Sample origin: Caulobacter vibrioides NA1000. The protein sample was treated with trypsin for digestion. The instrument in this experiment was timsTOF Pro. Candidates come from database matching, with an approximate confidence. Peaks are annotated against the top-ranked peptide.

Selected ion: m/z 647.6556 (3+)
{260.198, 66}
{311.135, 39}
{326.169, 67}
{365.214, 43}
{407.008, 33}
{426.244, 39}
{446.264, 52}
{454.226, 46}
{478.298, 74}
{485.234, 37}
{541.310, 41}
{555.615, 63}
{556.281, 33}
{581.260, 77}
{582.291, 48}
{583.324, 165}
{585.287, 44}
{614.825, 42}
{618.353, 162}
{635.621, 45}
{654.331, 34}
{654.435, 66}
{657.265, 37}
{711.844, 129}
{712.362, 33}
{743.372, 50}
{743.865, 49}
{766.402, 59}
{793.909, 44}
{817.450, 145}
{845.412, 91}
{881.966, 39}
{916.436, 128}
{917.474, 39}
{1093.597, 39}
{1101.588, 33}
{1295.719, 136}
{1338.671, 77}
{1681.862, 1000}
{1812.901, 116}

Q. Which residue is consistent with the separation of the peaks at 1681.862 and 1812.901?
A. Difference 131.039, in line with methionine (M) (residue mass 131.040).

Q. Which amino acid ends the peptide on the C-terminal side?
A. It is lysine (K).

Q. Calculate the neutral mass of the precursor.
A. 1939.945 Da, from (m/z − 1.00728) × 3.

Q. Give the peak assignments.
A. 1681.862 y15; 583.324 y5; 1812.901 y16; 845.412 y7; 1338.671 y12-H2O; 260.198 y2; 446.264 y4; 743.372 y13 2+; 582.291 internal-PVEQQ; 614.825 y11 2+; 485.234 internal-VEQQ

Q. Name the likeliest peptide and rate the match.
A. GAMPVEQQALAFDHADLK (near certain)

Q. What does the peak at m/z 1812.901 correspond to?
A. m/z 1812.901 is assigned as y16, that is, the last 16 residues (MPVEQQALAFDHADLK), charge 1+.

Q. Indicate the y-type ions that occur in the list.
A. y2, y4, y5, y7, y11, y13, y15 and y16.